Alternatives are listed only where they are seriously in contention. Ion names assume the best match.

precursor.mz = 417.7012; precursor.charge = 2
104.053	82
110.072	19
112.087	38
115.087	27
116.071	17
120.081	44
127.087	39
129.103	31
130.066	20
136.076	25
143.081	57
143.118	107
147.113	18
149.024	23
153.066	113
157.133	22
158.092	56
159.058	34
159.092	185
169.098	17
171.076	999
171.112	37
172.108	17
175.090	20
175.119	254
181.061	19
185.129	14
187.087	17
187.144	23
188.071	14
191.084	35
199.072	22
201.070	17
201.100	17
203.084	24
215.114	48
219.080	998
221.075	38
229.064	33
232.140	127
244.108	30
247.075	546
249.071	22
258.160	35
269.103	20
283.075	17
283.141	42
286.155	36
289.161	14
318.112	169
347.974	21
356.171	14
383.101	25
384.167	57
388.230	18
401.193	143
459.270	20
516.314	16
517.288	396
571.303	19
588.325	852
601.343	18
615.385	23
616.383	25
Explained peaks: 175.119: y1 +R, 232.140: y2 +G, 517.288: y4 +VW, 588.325: y5 +A, 247.075: b2 +DM, 318.112: b3 +A, 158.092: y1-NH3, 215.114: y2-NH3, 401.193: y3-NH3, 571.303: y5-NH3, 286.155: y5-NH3^2, 229.064: b2-H2O, 219.080: a2, 143.118: AV-CO internal, 171.112: AV internal, 175.090: MA-CO internal, 203.084: MA internal, 244.108: WG internal, 104.053: imm. M, 112.087: imm. R-NH3, 159.092: imm. W
Putative peptide: DMAVWGR [95%]
Formula: C36H55N11O10S
Theoretical neutral mass: 833.3854 Da
Mass error: +2.9 ppm
From protein: Flagellar radial spoke protein 2 (RSP2, Q6UBQ3)
Neutral mass: 833.388 Da
Order not fixed by the main ion series: D1-M2, V4-W5

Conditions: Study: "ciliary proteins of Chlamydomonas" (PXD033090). Species of origin: Chlamydomonas reinhardtii. Recorded for this sample: strain: 21gr (CC-1690, mt+); genotype: wild type; material: cilia. Enzyme used for proteolysis: trypsin. Instrument and fragmentation method: Q Exactive HF, HCD.